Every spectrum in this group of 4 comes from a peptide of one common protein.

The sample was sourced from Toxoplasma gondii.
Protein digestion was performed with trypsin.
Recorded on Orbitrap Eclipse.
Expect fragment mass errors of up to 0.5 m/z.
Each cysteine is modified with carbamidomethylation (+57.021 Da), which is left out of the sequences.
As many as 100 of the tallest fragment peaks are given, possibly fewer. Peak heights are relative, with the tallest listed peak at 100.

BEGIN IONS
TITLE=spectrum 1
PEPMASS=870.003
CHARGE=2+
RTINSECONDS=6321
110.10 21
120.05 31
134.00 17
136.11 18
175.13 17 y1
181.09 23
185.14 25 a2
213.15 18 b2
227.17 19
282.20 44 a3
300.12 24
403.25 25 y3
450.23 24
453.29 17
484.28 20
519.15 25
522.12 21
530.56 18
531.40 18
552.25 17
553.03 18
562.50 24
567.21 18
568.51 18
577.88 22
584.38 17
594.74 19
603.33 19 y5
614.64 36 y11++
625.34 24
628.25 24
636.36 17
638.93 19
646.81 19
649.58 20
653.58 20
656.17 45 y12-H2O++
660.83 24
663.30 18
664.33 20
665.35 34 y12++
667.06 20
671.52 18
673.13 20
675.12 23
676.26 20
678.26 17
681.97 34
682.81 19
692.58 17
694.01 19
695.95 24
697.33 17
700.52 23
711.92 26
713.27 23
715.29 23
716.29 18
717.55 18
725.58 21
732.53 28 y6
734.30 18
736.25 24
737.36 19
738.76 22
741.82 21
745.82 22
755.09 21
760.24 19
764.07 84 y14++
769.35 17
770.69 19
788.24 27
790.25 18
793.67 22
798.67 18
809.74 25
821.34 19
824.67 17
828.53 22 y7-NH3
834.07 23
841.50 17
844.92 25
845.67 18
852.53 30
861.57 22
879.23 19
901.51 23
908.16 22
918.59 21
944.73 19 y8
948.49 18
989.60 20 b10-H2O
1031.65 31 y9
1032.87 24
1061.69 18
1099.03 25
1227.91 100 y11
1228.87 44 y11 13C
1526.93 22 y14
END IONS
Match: LVPTTPVSVLESLVER
Chance of being right: 0.99

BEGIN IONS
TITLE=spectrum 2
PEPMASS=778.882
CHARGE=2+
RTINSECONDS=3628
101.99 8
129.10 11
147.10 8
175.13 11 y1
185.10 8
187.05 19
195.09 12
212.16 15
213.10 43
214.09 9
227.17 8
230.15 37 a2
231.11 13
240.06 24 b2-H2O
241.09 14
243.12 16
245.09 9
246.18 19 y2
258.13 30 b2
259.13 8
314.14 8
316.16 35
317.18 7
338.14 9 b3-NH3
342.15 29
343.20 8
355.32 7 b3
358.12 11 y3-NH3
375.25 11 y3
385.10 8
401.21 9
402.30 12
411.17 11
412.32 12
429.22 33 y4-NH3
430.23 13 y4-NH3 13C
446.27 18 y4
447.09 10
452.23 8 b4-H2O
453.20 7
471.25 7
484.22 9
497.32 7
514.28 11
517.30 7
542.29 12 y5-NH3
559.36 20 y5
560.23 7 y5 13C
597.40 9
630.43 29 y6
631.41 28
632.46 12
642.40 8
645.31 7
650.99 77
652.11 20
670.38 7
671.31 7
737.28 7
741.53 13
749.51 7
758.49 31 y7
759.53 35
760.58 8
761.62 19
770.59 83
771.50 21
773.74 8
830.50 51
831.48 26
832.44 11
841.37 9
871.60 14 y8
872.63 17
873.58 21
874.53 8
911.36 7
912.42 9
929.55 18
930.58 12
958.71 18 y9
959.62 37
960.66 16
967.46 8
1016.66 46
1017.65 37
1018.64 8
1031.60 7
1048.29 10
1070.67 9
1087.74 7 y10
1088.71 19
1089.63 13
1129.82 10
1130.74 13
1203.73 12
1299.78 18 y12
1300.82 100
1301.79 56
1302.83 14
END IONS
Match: QEPDESLQALAEAR
Chance of being right: 0.99

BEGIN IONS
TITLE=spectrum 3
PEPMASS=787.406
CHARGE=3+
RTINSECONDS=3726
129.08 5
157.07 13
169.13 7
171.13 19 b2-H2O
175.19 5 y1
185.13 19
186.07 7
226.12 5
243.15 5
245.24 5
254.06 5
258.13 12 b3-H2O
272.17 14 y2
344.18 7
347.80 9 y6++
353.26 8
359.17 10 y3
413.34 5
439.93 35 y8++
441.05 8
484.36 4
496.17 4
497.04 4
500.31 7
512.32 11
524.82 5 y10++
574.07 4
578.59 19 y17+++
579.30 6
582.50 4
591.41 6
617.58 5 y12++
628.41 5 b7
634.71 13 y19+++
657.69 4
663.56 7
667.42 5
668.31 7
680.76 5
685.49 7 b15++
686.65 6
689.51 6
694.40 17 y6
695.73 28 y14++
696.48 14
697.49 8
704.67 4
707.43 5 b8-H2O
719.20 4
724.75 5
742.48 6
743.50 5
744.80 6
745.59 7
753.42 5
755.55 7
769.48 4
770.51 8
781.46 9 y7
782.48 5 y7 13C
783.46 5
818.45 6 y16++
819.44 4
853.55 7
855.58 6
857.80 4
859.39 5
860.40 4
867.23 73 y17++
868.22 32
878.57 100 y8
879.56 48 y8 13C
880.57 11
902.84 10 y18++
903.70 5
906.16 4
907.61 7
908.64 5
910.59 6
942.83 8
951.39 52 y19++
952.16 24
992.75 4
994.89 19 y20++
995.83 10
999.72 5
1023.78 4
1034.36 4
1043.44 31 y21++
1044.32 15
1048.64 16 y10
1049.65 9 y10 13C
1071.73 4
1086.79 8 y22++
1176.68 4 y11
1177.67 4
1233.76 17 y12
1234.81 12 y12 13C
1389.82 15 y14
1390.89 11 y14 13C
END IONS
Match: TSSPSPAPFVGVGQGLPSPTHSPR
Chance of being right: 0.99

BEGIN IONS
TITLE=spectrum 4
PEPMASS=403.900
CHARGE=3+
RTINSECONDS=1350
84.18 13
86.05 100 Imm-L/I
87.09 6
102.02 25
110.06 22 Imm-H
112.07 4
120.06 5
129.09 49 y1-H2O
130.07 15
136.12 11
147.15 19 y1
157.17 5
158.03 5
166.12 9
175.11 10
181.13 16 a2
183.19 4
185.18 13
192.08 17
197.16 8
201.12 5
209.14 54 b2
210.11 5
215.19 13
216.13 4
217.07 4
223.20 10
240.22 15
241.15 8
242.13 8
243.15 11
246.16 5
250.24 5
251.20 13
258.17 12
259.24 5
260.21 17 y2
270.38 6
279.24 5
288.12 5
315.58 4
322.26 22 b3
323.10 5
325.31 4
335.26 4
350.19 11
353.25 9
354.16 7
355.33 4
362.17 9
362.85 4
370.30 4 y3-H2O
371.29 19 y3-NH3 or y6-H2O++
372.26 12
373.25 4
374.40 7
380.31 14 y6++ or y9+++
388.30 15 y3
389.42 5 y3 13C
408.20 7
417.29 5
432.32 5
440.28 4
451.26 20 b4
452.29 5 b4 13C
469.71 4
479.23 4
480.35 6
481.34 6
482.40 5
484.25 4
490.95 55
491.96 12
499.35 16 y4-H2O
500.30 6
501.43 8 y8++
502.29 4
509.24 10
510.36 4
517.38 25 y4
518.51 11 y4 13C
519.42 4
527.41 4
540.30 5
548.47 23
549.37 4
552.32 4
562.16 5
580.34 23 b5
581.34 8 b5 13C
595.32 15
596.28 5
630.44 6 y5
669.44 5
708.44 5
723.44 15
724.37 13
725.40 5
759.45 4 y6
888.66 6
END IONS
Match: AHLEEIEKLK
Chance of being right: 0.99

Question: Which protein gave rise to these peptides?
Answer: Uncharacterized protein (TGME49_244470, S8GFE9).